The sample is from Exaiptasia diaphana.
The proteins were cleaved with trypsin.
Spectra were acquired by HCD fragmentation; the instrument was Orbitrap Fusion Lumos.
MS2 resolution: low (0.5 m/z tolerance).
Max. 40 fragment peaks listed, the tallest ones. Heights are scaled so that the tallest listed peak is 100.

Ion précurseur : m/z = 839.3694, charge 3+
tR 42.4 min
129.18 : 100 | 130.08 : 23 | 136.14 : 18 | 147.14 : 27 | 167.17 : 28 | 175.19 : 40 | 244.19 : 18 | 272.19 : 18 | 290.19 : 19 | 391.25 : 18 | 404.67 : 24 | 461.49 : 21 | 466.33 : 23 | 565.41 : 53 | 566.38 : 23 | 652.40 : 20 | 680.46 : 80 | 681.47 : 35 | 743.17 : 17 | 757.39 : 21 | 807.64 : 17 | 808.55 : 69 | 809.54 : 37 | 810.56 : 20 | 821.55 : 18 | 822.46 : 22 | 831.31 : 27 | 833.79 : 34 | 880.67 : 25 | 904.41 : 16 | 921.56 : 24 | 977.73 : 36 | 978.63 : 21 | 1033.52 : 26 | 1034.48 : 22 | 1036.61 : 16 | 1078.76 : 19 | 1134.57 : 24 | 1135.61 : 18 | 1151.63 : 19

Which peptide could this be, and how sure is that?
  SSDATTH(+57.02)FETAC(+57.02)DDIKDVYQR, highly likely

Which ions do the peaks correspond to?
ion	m/z
Imm-Y	136.14
a2	147.14
y1 or b2	175.19
b3-H2O	272.19
b3	290.19
y7^2+	461.49
y3	466.33
y4	565.41
y4 isotope	566.38
y15^3+	652.40
y5	680.46
y5 isotope	681.47
b7	757.39
y6	808.55
y6 isotope	809.54
p-H2O^3+	833.79
y14^2+	880.67
b8	904.41
y7	921.56
y15^2+	977.73
b9	1033.52
b9 isotope	1034.48
y8	1036.61
y17^2+	1078.76
b10	1134.57
b10 isotope	1135.61
y9	1151.63

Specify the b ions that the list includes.
b3, b7, b8, b9 and b10.

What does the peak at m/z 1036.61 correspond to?
The peak at m/z 1036.61 is y8: the last 8 residues (DIKDVYQR), charge 1+.

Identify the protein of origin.
Rab GDP dissociation inhibitor (A0A913XNJ2), residues 413 to 433.